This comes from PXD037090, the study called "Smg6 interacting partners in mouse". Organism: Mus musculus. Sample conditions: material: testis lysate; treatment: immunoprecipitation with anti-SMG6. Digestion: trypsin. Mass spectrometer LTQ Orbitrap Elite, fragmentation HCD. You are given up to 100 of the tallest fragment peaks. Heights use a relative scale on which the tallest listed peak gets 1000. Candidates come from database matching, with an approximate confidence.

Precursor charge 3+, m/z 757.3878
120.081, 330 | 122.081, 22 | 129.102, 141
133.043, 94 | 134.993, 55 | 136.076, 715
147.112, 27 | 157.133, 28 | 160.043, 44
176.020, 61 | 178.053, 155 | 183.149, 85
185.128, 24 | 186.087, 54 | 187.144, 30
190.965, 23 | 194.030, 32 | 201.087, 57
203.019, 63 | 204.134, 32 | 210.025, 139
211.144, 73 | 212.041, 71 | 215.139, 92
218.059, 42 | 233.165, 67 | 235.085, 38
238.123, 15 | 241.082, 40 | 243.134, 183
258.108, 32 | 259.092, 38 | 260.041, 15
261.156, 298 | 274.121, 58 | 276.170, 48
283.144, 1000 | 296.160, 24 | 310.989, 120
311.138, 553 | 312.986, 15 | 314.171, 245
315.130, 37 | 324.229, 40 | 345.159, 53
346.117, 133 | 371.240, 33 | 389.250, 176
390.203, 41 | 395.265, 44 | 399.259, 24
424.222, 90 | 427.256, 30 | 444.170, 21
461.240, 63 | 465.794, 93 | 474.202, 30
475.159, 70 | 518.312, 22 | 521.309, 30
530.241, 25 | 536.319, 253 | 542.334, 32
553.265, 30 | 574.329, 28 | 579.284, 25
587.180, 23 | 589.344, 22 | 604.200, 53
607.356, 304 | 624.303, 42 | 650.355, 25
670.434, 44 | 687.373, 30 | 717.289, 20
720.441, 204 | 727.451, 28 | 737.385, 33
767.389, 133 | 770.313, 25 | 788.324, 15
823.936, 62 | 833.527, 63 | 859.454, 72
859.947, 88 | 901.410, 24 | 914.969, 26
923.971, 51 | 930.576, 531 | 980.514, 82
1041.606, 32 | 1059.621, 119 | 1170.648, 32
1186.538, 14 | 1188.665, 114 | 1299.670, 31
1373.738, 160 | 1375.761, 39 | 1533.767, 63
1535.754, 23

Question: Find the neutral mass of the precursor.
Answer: From (m/z − 1.00728) × 3 we get 2269.142 Da.

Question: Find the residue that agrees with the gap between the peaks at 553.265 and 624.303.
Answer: Gap 71.038: alanine (A), residue mass 71.037.

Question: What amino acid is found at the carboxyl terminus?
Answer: K = lysine.

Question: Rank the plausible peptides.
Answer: YFLEALC(cam)GQEEPLLAFKGGK (secure)

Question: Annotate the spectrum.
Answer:
m/z 120.081: imm(F)
m/z 129.102: y1-H2O
m/z 133.043: imm(C(cam))
m/z 136.076: imm(Y)
m/z 147.112: y1
m/z 157.133: internal-AL-CO
m/z 183.149: internal-PL-CO
m/z 185.128: internal-AL
m/z 186.087: internal-GQ
m/z 201.087: internal-EA
m/z 204.134: y2
m/z 211.144: internal-PL
m/z 215.139: internal-LE-CO
m/z 218.059: internal-C(cam)G
m/z 241.082: internal-EE-H2O
m/z 243.134: internal-LE
m/z 258.108: internal-QE
m/z 259.092: internal-EE
m/z 261.156: y3
m/z 274.121: internal-LC(cam)
m/z 276.170: internal-FK
m/z 283.144: a2
m/z 296.160: internal-LEA-H2O
m/z 311.138: b2
m/z 314.171: internal-LEA
m/z 315.130: internal-GQE
m/z 324.229: internal-PLL
m/z 345.159: internal-ALC(cam)
m/z 346.117: internal-C(cam)GQ
m/z 371.240: y4-H2O
m/z 389.250: y4
m/z 390.203: internal-FLE
m/z 395.265: internal-PLLA
m/z 424.222: b3
m/z 427.256: internal-LEAL
m/z 444.170: internal-GQEE
m/z 461.240: internal-FLEA
m/z 465.794: y9++
m/z 474.202: internal-EALC(cam)
m/z 475.159: internal-C(cam)GQE
m/z 521.309: y10-H2O++
m/z 536.319: y5
m/z 542.334: internal-PLLAF
m/z 553.265: b4
m/z 607.356: y6
m/z 624.303: b5
m/z 650.355: y12-NH3++
m/z 687.373: y13++
m/z 720.441: y7
m/z 737.385: b6
m/z 767.389: y14++
m/z 823.936: y15++
m/z 833.527: y8
m/z 859.454: y16++
m/z 914.969: y17-H2O++
m/z 923.971: y17++
m/z 930.576: y9
m/z 980.514: y18++
m/z 1041.606: y10-H2O
m/z 1059.621: y10
m/z 1170.648: y11-H2O
m/z 1188.665: y11
m/z 1373.738: y13
m/z 1533.767: y14